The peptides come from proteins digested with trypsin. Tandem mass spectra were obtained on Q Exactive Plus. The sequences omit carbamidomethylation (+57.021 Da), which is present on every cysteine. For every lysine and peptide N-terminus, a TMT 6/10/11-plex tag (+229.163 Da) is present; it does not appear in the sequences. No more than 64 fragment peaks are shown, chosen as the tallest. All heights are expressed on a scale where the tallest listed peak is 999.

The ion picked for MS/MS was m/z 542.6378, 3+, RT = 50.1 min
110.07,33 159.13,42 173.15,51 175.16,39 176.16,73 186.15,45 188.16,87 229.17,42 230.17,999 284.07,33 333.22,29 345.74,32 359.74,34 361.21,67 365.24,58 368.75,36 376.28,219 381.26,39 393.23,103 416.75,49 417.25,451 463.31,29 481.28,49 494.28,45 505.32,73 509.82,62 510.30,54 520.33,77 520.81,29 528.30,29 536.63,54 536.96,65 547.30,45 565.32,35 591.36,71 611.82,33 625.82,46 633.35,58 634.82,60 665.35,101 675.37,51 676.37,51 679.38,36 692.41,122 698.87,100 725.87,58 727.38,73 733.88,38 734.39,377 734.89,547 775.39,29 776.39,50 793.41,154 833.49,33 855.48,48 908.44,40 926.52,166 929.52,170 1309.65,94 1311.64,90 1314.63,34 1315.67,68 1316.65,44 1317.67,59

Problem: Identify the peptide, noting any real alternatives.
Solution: MKDQCEK, 99%

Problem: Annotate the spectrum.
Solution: whole tag = 230.17 | a1 = 333.22 | b2^2+ = 359.74 | b1 = 361.21 | y1 = 376.28 | b3^2+ = 417.25 | b4^2+ = 481.28 | y2 = 505.32 | precursor-18^3+ = 536.63 | precursor-17^3+ = 536.96 | b6^2+ = 625.82 | y6^2+ = 633.35 | y3 = 665.35 | y4-18 = 775.39 | y4-17 = 776.39 | y4 = 793.41 | b3 = 833.49 | y5 = 908.44